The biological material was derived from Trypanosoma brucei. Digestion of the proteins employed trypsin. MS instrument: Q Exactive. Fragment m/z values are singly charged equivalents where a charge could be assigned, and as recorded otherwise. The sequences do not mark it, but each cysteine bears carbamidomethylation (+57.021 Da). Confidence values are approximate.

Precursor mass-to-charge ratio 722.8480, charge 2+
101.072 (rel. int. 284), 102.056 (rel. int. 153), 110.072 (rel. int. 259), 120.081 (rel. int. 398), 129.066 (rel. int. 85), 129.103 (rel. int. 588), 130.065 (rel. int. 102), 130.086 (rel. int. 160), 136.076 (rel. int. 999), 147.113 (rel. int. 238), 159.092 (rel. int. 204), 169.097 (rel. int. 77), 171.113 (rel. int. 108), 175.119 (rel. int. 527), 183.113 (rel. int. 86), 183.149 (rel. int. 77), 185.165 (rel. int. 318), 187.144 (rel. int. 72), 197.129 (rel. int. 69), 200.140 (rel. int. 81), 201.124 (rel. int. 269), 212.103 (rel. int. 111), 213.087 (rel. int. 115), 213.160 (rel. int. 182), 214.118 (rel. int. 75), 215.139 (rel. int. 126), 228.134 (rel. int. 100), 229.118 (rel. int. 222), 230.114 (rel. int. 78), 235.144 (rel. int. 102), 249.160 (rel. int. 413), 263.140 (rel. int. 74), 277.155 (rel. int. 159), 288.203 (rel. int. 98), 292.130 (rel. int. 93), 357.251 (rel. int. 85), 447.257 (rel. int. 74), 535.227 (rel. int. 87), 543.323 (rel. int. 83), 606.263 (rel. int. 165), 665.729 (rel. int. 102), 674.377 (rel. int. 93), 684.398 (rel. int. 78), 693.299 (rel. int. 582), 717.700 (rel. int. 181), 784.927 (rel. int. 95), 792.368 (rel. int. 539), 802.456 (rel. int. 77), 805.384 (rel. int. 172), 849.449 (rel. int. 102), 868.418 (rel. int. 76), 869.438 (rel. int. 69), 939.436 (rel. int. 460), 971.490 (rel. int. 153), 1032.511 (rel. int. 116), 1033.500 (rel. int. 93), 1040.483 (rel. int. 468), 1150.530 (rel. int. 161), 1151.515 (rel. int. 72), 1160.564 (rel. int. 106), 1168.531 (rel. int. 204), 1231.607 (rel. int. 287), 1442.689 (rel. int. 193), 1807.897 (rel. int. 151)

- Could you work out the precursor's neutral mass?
  It is 1443.681 Da, since (m/z − 1.00728) × 2 gives that value.

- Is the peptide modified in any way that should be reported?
  No.

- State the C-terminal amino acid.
  Arginine, R.

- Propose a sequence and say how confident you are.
  LYQTFVSAMNDR
Posterior probability: 0.99
Other possibilities: n/a

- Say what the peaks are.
  m/z 101.072: Imm-Q
m/z 120.081: Imm-F
m/z 136.076: Imm-Y
m/z 175.119: y1
m/z 212.103: QT-H2O internal
m/z 230.114: QT internal
m/z 249.160: a2
m/z 277.155: b2
m/z 292.130: YQ internal
m/z 535.227: y4
m/z 606.263: y5
m/z 693.299: y6
m/z 792.368: y7
m/z 939.436: y8
m/z 1040.483: y9
m/z 1150.530: y10-H2O
m/z 1151.515: y10-NH3
m/z 1168.531: y10

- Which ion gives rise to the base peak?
  The peak at m/z 136.076 is the ion Imm-Y, which here means the immonium ion of tyrosine.

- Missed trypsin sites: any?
  No missed cleavages.

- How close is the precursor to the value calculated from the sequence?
  The error is -0.1 ppm relative to the theoretical m/z of 722.8481.